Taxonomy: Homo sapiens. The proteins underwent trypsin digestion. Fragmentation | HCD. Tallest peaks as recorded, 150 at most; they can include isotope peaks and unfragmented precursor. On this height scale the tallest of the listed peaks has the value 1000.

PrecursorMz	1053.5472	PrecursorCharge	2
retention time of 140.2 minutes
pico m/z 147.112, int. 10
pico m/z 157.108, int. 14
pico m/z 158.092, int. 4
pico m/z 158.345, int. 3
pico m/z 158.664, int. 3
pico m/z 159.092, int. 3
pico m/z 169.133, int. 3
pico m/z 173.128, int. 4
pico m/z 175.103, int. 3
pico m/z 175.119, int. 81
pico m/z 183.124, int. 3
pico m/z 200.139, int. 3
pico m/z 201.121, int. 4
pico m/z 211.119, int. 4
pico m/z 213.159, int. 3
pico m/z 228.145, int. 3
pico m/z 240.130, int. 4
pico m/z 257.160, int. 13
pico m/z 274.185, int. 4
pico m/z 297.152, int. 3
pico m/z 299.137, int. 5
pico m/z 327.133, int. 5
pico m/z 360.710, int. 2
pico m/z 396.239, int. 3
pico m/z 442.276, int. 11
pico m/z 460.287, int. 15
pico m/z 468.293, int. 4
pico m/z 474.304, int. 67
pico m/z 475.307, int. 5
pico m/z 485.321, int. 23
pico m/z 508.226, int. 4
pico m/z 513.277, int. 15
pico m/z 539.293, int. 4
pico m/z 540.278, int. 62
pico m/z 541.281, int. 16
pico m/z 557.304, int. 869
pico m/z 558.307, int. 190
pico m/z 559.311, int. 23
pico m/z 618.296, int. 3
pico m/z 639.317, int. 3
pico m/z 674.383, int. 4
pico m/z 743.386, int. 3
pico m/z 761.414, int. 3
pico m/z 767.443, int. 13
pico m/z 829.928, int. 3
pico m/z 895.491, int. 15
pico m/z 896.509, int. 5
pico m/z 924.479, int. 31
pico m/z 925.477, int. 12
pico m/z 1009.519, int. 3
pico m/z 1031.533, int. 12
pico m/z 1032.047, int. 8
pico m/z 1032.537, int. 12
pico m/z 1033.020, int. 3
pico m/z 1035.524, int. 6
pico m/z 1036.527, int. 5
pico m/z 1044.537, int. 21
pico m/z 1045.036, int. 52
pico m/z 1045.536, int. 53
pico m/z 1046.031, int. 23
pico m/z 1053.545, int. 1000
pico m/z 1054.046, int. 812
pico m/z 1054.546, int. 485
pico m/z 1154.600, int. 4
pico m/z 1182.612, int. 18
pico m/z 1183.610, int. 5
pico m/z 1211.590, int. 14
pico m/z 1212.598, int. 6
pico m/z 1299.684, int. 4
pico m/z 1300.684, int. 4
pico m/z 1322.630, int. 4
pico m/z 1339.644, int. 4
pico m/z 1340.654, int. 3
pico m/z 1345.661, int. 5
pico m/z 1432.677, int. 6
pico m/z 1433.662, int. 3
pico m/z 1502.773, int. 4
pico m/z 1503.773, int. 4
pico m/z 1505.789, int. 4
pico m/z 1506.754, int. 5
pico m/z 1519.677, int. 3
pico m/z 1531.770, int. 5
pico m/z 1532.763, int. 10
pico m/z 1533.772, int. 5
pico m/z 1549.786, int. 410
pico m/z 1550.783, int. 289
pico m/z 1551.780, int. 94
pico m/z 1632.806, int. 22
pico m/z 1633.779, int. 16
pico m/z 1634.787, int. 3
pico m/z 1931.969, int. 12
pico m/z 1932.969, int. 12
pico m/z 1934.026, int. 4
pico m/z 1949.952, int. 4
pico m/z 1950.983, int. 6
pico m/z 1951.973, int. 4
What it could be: {"RALTDPIQGTEYSAESLVR": "90%"}
Formula: C90H148N26O32
Precursor error: +2.2 ppm
Explained intensity: 94%
Bond coverage: 11 of 18
Protein match: Mucosa-associated lymphoid tissue lymphoma translocation protein 1 (MALT1, Q9UDY8)
Residues: 558-576
Protein's organism: Homo sapiens
Measured neutral mass: 2105.080 Da
Order not shown by the fragments: R1-A2, L3-T4, P6-I7, G9-E11, A14-E15, S16-L17
Peak identities: y1 175.119, y2 274.185, y4 474.304, y6 674.383, y7 761.414, y8 924.479, y11 1211.590, y12 1339.644, y14 1549.786, b2 228.145, b4 442.276, b5 557.304, b7 767.443, b8 895.491, b11 1182.612, b18 1931.969, y1-H2O 157.108, y1-NH3 158.092, y2-NH3 257.160, y12-NH3 1322.630, y14-H2O 1531.770, y14-NH3 1532.763, b2-NH3 211.119, b5-H2O 539.293, b5-NH3 540.278, p-H2O^2+ 1044.537, p-NH3^2+ 1045.036, p^2+ 1053.545, SL-CO internal 173.128, SL internal 201.121, LV internal 213.159, y4 isotope 475.307, b5-NH3 isotope 541.281, b5 isotope 558.307, b5 2nd isotope 559.311, y8 isotope 925.477, p-NH3^2+ isotope 1045.536, p-NH3^2+ 2nd isotope 1046.031, p^2+ isotope 1054.046, p^2+ 2nd isotope 1054.546, b11 isotope 1183.610, y11 isotope 1212.598, y12 isotope 1340.654, y14-NH3 isotope 1533.772, y14 isotope 1550.783, y14 2nd isotope 1551.780, b18 isotope 1932.969